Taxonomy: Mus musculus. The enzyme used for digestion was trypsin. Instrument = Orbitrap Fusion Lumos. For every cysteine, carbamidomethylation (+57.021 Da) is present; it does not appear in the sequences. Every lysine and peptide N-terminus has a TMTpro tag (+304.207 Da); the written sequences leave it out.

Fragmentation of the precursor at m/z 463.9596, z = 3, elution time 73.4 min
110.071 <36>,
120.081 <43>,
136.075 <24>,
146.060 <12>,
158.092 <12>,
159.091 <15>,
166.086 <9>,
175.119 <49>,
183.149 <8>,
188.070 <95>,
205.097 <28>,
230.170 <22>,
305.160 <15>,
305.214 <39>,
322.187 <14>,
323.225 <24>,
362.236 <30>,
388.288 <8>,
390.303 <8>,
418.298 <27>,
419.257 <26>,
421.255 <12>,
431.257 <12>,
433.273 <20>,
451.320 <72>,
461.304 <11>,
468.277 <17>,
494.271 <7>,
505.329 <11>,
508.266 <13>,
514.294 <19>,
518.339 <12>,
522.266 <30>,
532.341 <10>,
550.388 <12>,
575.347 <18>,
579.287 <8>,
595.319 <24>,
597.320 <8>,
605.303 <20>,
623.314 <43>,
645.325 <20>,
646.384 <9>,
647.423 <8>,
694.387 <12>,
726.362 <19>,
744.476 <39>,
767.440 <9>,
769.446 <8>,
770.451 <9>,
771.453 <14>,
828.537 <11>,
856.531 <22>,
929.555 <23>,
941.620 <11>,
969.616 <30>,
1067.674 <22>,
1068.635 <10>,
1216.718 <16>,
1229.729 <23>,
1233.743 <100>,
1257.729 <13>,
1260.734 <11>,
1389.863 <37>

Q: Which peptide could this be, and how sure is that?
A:
1. RGQPLLVFR: 99%

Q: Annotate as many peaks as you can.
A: [(120.081, "imm F"), (158.092, "y1-NH3"), (175.119, "y1"), (305.160, "y2-NH3"), (305.214, "tag ion"), (322.187, "y2"), (421.255, "y3"), (518.339, "b2"), (647.423, "y5"), (744.476, "y6"), (828.537, "a5"), (856.531, "b5"), (929.555, "y8"), (941.620, "a6"), (969.616, "b6"), (1389.863, "parent")]

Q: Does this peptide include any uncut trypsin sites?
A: Uncut after R1; total 1.

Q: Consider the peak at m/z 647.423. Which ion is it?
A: m/z: 647.423 | Ion: y5 | Description: the last 5 residues (LLVFR), charge 1+